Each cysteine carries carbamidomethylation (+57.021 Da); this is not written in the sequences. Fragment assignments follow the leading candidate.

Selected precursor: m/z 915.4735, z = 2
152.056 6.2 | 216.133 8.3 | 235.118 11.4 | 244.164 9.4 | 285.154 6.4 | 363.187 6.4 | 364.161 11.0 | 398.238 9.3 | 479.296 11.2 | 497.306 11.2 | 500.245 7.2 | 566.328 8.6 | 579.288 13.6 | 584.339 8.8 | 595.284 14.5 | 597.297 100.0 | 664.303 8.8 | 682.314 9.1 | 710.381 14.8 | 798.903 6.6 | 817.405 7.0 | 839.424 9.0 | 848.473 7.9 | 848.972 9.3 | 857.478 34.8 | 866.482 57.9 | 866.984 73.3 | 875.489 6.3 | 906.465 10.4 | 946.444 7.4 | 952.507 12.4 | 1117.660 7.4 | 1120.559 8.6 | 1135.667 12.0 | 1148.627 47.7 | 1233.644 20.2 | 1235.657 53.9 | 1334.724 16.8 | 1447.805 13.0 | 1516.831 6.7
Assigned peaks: y3 +ESK 363.187, y4 +H 500.245, y5 +P 597.297, y6 +I 710.381, y7 +E 839.424, y8 +L 952.507, y10 +PV 1148.627, y11 +S 1235.657, y12 +V 1334.724, y13 +L 1447.805, b2 +KS 216.133, b5 +S[Phospho]LV 595.284, b6 +S 682.314, b10 1120.559, b11 +I 1233.644, b14++ +PHE 798.903, y5-H2O 579.288, y14-H3PO4 1516.831, b3-H3PO4 285.154, b4-H3PO4 398.238, b5-H3PO4 497.306, b6-H3PO4 584.339, b6-H2O 664.303, b11-H3PO4 1135.667, precursor-H3PO4++ 866.482, precursor-H2O++ 906.465, int(PH) 235.118, int(PHE) 364.161, precursor-H3PO4++ M+1 866.984
Candidate: KSS[Phospho]LVSPVLEIPHESK (80%); else KS[Phospho]SLVSPVLEIPHESK (20%)
Measured neutral mass: 1828.932 Da

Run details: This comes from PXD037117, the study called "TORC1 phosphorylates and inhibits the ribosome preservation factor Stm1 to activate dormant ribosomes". Species in the dataset: Saccharomyces cerevisiae and Homo sapiens. Experimental condition: extract: phosphopeptides (Fe(III)-IMAC enrichment). Tandem mass spectra were obtained on Orbitrap Fusion Lumos.